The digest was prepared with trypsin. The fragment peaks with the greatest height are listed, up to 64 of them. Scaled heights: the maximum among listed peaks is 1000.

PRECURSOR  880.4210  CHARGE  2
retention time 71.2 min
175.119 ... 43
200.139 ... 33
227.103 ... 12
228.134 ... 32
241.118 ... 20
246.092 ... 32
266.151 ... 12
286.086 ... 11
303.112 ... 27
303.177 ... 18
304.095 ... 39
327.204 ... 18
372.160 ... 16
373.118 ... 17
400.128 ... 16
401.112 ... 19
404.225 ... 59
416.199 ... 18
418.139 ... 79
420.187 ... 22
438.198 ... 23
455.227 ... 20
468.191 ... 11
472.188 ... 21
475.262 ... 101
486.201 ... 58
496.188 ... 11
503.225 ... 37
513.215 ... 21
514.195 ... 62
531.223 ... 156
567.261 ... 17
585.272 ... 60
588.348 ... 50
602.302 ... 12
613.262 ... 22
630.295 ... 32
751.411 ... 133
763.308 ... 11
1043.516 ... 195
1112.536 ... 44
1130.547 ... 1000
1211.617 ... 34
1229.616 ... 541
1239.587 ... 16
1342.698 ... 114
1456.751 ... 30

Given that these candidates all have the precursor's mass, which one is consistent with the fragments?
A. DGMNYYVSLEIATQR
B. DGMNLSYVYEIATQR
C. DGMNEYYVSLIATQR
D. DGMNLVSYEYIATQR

Choice D, DGMNLVSYEYIATQR. A count of matched b and y ions gives 9 for A, 11 for B, 9 for C and 15 for D.

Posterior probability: 99%
Ion assignments:
| m/z | ion |
|---|---|
| 1130.547 | y9 |
| 1229.616 | y10 |
| 1043.516 | y8 |
| 531.223 | b5 |
| 751.411 | y6 |
| 1342.698 | y11 |
| 475.262 | y4 |
| 418.139 | b4 |
| 514.195 | b5-NH3 |
| 404.225 | y3 |
| 588.348 | y5 |
| 1112.536 | y9-H2O |
| 175.119 | y1 |
| 304.095 | b3 |
| 503.225 | a5 |
| 200.139 | int. NL-CO |
| 228.134 | int. NL |
| 246.092 | int. MN |
| 630.295 | b6 |
| 1456.751 | y12 |
| 303.112 | int. GMN |
| 613.262 | b6-NH3 |
| 513.215 | b5-H2O |
| 401.112 | b4-NH3 |
| 303.177 | y2 |
| 327.204 | int. NLV |
| 416.199 | int. GMNL |
| 400.128 | b4-H2O |
| 286.086 | b3-H2O |